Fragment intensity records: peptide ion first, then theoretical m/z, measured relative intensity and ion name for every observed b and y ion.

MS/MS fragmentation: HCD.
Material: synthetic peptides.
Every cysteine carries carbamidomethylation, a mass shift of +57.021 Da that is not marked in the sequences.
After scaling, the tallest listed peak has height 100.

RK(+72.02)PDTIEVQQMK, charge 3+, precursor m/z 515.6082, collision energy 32
147.113	14	y1
179.116	2	b2++
227.642	2	b3++
267.639	1	y4++
278.153	10	y2
285.156	3	b4++
317.173	3	y5++
335.680	25	b5++
357.224	20	b2
381.694	1	y6++
392.222	1	b6++
406.212	11	y3
454.277	1	b3
456.743	4	b7++
534.270	21	y4
546.274	1	y9++
569.304	35	b4
570.306	9	b9++
633.339	40	y5
634.336	13	b10++
670.352	100	b5
699.856	1	b11++
762.381	70	y6
783.436	17	b6
875.466	4	y7
912.479	16	b7
976.513	1	y8
1011.547	1	b8
1091.540	1	y9

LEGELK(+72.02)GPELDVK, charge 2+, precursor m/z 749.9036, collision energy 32
147.113	23	y1
243.134	47	b2
246.181	26	y2
300.155	34	b3
361.208	12	y3
429.198	24	b4
474.292	12	y4
479.266	5	y8++
535.808	8	y9++
542.282	7	b5
603.335	4	y5
628.840	1	y11++
676.851	1	b12++
700.388	21	y6
742.398	3	b6
757.409	100	y7
799.420	1	b7
896.472	1	b8
957.525	42	y8
1025.515	1	b9
1070.609	18	y9
1138.599	1	b10
1199.652	2	y10
1253.626	1	b11
1256.673	26	y11
1352.694	1	b12
1385.716	2	y12

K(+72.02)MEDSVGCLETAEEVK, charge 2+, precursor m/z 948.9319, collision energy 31
147.113	100	y1
246.181	12	y2
332.164	86	b2
461.206	37	b3
504.266	11	y4
546.739	4	b9++
575.304	27	y5
576.233	15	b4
661.784	8	b11++
663.265	6	b5
676.351	59	y6
697.302	4	b12++
762.334	12	b6
805.394	8	y7
819.355	5	b7
848.874	5	y15++
875.879	2	b15++
918.478	38	y8
1092.470	4	b9
1135.530	17	y10
1393.597	1	b12
1522.640	2	b13
1651.683	1	b14

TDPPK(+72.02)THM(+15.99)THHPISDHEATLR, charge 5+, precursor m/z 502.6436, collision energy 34
175.119	35	y1
195.129	2	y3++
217.082	57	b2
288.203	9	y2
363.698	30	y6++
380.200	21	y10+++
389.251	32	y3
421.212	6	y7++
425.886	15	y11+++
460.288	100	y4
464.728	28	y8++
471.573	7	y12+++
505.255	2	y13+++
521.270	23	y9++
554.267	5	y14+++
569.796	97	y10++
589.330	78	y5
599.953	3	y15+++
633.636	4	y16+++
638.326	21	y11++
700.341	8	y17+++
706.855	4	y12++
712.351	6	b6
726.389	26	y6
732.692	19	y18+++
757.379	3	y13++
803.385	3	y20+++
830.897	5	y14++
841.416	9	y7
928.448	44	y8
949.950	3	y16++
1041.532	8	y9
1138.585	34	y10

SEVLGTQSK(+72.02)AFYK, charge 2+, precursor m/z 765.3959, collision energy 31
147.113	22	y1
217.082	100	b2
310.176	18	y2
316.150	74	b3
457.245	9	y3
472.248	1	y7++
486.256	8	b5
501.759	1	b9++
522.772	1	y8++
528.282	18	y4
551.282	3	y9++
607.824	1	y10++
610.812	1	b11++
657.359	4	y11++
692.343	3	b12++
721.880	1	y12++
728.398	10	y5
802.394	1	b8
815.430	16	y6
943.488	20	y7
1002.510	1	b9
1044.536	13	y8
1101.557	38	y9
1214.642	12	y10
1313.710	2	y11

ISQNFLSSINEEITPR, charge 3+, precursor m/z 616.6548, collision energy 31
175.119	100	y1
201.123	40	b2
243.655	1	y4++
272.172	55	y2
373.219	84	y3
429.719	1	y7++
443.225	6	b4
486.261	10	y8++
486.303	53	y4
590.293	22	b5
615.346	49	y5
703.370	3	y12++
703.377	3	b6
744.389	47	y6
760.391	2	y13++
858.432	57	y7
877.441	18	b8
971.516	3	y8
990.525	2	b9
1058.548	5	y9
1104.568	3	b10
1145.580	13	y10
1405.732	1	y12
1519.775	1	y13

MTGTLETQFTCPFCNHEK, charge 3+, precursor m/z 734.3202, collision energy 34
147.113	23	y1
233.095	23	b2
276.155	7	y2
413.214	12	y3
417.682	4	y6++
466.208	6	y7++
527.257	9	y4
687.288	16	y5
734.339	100	b7
834.356	10	y6
849.356	7	y13++
931.409	94	y7
1091.440	30	y8
1192.487	32	y9
1339.556	24	y10
1467.614	7	y11
1568.662	10	y12

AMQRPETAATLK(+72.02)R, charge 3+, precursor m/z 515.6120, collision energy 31
175.119	100	y1
203.085	11	b2
244.663	1	y3++
295.187	13	y4++
330.706	6	y5++
357.174	4	b6++
366.224	1	y6++
375.235	32	y2
407.697	8	b7++
478.735	11	b9++
487.245	14	b4
488.319	20	y3
529.796	6	y9++
589.367	46	y4
607.846	4	y10++
660.404	41	y5
671.875	72	y11++
713.340	7	b6
731.441	12	y6
737.396	12	y12++
814.388	15	b7
832.489	56	y7
885.425	20	b8
956.462	8	b9
1057.510	5	b10
1058.584	4	y9

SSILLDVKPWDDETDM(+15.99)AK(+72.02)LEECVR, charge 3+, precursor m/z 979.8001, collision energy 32
175.071	13	b2
175.119	85	y1
274.187	14	y2
288.155	100	b3
346.655	1	y5++
401.239	49	b4
514.324	28	b5
629.350	17	b6
720.329	5	y11++
728.419	16	b7
784.850	5	y12++
899.877	4	y14++
966.948	6	b17++
992.917	1	y15++
1123.548	5	b19++
1155.025	4	y18++
1188.070	6	b20++
1254.673	2	b11
1369.700	2	b12
1439.651	10	y11
1714.817	5	b15

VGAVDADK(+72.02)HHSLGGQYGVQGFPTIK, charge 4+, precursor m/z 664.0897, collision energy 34
147.113	13	y1
157.097	21	b2
228.134	30	b3
229.652	4	y4++
260.197	13	y2
327.203	6	b4
361.245	9	y3
395.727	3	y7++
442.230	5	b5
445.261	1	y8++
458.297	69	y4
515.587	2	b15+++
551.767	2	b10++
595.283	6	b11++
605.366	12	y5
628.294	3	b7
651.826	7	b12++
662.387	68	y6
680.336	6	b13++
708.847	17	b14++
772.876	100	b15++
790.446	47	y7
828.410	2	b8
854.408	13	b16++
882.919	69	b17++
889.514	9	y8
932.453	5	b18++
946.536	11	y9
965.469	3	b9
1024.993	1	b20++
1102.528	4	b10
1109.599	2	y10
1189.560	5	b11
1302.644	3	b12
1359.665	1	b13
1416.687	4	b14
1544.745	2	b15

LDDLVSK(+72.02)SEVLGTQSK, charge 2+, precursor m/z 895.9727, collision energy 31
147.113	9	y1
229.118	17	b2
234.145	11	y2
344.145	100	b3
362.203	7	y3
457.229	27	b4
463.251	10	y4
474.753	1	y9++
520.273	39	y5
556.298	8	b5
574.812	1	y10++
618.328	1	y11++
633.357	29	y6
643.330	4	b6
724.404	1	y13++
732.425	18	y7
781.917	1	y14++
839.431	1	y15++
843.446	4	b7
861.468	10	y8
930.478	5	b8
948.500	29	y9
1059.520	1	b9
1148.616	16	y10
1158.589	1	b10
1235.648	57	y11
1334.716	13	y12
1447.800	3	y13